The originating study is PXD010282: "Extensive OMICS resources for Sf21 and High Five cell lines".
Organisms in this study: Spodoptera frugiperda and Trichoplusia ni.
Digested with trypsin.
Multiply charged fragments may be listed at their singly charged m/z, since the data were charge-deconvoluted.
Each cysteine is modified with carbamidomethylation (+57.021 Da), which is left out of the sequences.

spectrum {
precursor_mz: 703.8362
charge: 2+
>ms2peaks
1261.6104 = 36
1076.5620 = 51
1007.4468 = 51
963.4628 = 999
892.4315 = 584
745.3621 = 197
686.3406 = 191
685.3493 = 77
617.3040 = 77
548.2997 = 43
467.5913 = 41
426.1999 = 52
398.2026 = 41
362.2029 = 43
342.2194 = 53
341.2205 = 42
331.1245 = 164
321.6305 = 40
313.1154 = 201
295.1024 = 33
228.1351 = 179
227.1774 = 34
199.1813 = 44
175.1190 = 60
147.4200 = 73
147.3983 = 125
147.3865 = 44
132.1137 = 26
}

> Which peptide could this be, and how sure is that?
ESNIAFQNEQAR (99%)

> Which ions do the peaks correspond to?
963.4628	y8
892.4315	y7
313.1154	b3-H2O
745.3621	y6
228.1351	int NI
331.1245	b3
617.3040	y5
175.1190	y1
426.1999	b4-H2O
1076.5620	y9

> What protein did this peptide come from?
Uncharacterized protein LOC113494853 isoform X1 (LOC113494853, A0A7E5VLK9, Trichoplusia ni), residues 912 to 923.

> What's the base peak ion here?
Ion: y8. m/z: 963.4628. Corresponds to the last 8 residues (AFQNEQAR), charge 1+.